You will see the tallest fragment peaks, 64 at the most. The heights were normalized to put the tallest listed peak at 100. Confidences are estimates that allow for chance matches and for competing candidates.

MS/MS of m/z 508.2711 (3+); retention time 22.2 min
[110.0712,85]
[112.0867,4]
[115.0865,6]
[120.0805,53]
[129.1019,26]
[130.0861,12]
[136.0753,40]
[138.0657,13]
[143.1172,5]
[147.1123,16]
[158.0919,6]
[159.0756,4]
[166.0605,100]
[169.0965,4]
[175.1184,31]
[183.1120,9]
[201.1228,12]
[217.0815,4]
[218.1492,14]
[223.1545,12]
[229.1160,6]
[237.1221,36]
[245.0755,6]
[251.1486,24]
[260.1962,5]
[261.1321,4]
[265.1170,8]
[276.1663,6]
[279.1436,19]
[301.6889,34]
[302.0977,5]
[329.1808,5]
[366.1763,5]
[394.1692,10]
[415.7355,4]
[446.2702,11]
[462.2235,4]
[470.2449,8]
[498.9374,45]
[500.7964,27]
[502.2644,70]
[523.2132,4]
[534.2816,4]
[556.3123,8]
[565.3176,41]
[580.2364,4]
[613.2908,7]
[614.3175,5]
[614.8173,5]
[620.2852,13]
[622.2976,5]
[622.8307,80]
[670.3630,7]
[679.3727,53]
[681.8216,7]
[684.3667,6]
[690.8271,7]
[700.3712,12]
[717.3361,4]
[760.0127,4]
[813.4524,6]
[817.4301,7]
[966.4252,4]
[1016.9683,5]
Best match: [+27.9949]-HLDEGLIDRGITR, probability 80%
Measured neutral mass: 1521.791 Da
Assignments:
* 175.12 = y1
* 276.17 = y2
* 446.27 = y4
* 301.69 = y5++
* 500.80 = y9++
* 565.32 = y10++
* 622.83 = y11++
* 679.37 = y12++
* 166.06 = b1
* 279.14 = b2
* 394.17 = b3
* 523.21 = b4
* 580.24 = b5
* 158.09 = y1-NH3
* 700.37 = y6-NH3
* 813.45 = y7-NH3
* 556.31 = y10-H2O++
* 614.32 = y11-NH3++
* 670.36 = y12-H2O++
* 261.13 = b2-H2O
* 138.07 = a1
* 251.15 = a2
* 366.18 = a3
* 502.26 = precursor-H2O+++
* 201.12 = internal LD-CO
* 217.08 = internal DE-CO
* 229.12 = internal LD
* 245.08 = internal DE
* 302.10 = internal DEG
* 110.07 = imm(H)
* 112.09 = imm(R-NH3)
* 614.82 = y11-NH3++ iso1

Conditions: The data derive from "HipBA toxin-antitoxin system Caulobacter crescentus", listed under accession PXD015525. Organism of origin: Caulobacter vibrioides NA1000. Cells lysed by pressure disruption, TCA/acetone protein precipitation, Lys-C/trypsin digestion, SCX fractionation, Fe-IMAC phosphopeptide enrichment; nano-LC C18 reversed phase, Q Exactive data-dependent MS/MS, positive mode. Experimental condition: strain: NA1000; material: cells; genotype: wild type; time: exponential phase; medium: PYE; extract: SCX fraction, IMAC phosphopeptide enrichment. Proteins were proteolysed with trypsin. MS/MS on Q Exactive, fragmentation by HCD.